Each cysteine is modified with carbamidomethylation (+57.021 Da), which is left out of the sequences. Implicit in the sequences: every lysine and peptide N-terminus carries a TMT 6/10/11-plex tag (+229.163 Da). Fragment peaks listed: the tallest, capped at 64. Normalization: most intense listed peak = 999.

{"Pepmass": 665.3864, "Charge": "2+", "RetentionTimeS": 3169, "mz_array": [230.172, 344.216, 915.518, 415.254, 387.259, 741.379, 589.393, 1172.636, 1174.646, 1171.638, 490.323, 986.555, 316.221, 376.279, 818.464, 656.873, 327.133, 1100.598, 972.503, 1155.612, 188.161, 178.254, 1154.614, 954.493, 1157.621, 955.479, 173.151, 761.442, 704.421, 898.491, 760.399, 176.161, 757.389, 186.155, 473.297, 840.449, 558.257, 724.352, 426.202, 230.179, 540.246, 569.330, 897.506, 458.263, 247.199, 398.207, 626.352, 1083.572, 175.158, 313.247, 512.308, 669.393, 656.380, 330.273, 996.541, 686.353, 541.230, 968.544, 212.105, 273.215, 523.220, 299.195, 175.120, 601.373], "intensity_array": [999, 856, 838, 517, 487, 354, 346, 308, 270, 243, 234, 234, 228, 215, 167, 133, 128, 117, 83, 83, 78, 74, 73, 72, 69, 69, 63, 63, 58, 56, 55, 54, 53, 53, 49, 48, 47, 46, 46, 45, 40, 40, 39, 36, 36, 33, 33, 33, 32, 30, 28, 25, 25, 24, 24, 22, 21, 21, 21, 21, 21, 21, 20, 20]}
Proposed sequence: NAPGGDVNK (very strong, 99%)
Modified residues: only the fixed ones
Chemical formula: C51[13C]8H98N14[15N]2O18
Monoisotopic mass: 1328.7454 Da
Precursor error: +9.6 ppm
Backbone bonds with an ion: 8 of 8
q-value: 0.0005
Observed mass: 1328.758 Da
Specificity: one end was not made by the enzyme
Residues whose order the peaks leave open: none
Fragment annotation:
int. PGG	212.105
cleaved tag	230.172
a1	316.221
int. PGGD	327.133
b1	344.216
y1	376.279
a2	387.259
b2	415.254
int. PGGDV	426.202
y7(2+)	458.263
y2-NH3	473.297
y2	490.323
b3	512.308
int. PGGDVN	540.246
b4	569.330
y3	589.393
b5	626.352
precursor-H2O(2+)	656.380
precursor-NH3(2+)	656.873
y4	704.421
b6-NH3	724.352
b6	741.379
y5	761.442
y6	818.464
b7	840.449
y7-H2O	897.506
y7-NH3	898.491
y7	915.518
b8	954.493
y8-H2O	968.544
y8	986.555

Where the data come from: The sample was obtained from Desulfitobacterium hafniense DCB-2. Sample conditions: strain: DCB-2; material: cells; extract: OFF-Gel peptide fraction; fraction: 07. Enzymatic digestion was performed using trypsin. Data were collected with HCD fragmentation on Orbitrap Fusion Lumos.